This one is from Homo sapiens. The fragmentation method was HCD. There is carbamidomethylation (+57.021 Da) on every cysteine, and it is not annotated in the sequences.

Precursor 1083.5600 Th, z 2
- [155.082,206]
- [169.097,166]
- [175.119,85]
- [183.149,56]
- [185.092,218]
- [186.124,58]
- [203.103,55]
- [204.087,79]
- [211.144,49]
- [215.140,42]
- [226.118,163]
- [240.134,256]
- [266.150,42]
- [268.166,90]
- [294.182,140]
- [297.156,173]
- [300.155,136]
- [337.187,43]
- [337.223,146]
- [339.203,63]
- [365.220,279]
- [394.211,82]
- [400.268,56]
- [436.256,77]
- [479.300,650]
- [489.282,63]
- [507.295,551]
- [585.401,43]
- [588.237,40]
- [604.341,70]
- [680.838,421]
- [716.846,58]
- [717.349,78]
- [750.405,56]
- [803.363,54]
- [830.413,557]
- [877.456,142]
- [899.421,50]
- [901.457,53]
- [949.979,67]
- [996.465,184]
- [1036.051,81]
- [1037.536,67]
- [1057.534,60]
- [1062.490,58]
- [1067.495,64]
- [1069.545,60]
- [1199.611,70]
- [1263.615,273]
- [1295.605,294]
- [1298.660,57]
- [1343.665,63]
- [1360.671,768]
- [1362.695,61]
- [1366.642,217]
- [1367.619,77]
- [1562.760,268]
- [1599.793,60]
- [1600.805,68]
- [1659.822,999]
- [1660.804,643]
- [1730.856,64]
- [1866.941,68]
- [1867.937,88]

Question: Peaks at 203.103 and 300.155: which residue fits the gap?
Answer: The gap amounts to 97.052; the matching residue is proline (P) at residue mass 97.053.

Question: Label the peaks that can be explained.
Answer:
203.103,y2 +SP
300.155,y3 +P
1295.605,y11
1366.642,y12 +A
1562.760,y14 +PV
1659.822,y15 +P
830.413,y15++
1730.856,y16 +A
901.457,y17++ +A
949.979,y18++ +P
155.082,b2 +GP
268.166,b3 +L
365.220,b4 +P
436.256,b5 +A
507.295,b6 +A
604.341,b7 +P
1866.941,b18
185.092,y2-H2O
489.282,b6-H2O
337.223,a4
479.300,a6
169.097,internal PA
183.149,internal PL-CO
211.144,internal PL
226.118,internal QP
240.134,internal PAA
266.150,internal APP
294.182,internal PPV
337.187,internal PAAP
1867.937,b18 isotope

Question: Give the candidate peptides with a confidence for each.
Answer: GPLPAAPPVAPERQPSWDPSP 0.99

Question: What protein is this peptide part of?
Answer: Reticulon-4 (RTN4, Q9NQC3), residues 92 to 112.